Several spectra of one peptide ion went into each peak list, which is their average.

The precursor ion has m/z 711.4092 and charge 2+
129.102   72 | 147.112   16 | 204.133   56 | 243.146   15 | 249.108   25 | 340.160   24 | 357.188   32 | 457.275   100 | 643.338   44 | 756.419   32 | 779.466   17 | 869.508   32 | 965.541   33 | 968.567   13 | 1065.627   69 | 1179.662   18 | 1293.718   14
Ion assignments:
y1-H2O	129.102
y1	147.112
y2	204.133
b2	243.146
b3-NH3	340.160
b3	357.188
y5	457.275
y7	643.338
y8	756.419
b7	779.466
y9	869.508
b9	965.541
y10	968.567
y11	1065.627
y12	1179.662
y13	1293.718
Likeliest peptide: KNNPVLIGEPGVGK
Probability: 99%
Close rivals: nothing close
PTMs: none; Calculated monoisotopic mass: 1420.8038 Da; Bond coverage: 10 of 13; Protein: Chaperone protein ClpB (clpB, P63284); Position in protein: 199-212; Protein's organism: Escherichia coli

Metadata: The origin of the sample is Escherichia coli. Fragmentation technique: HCD.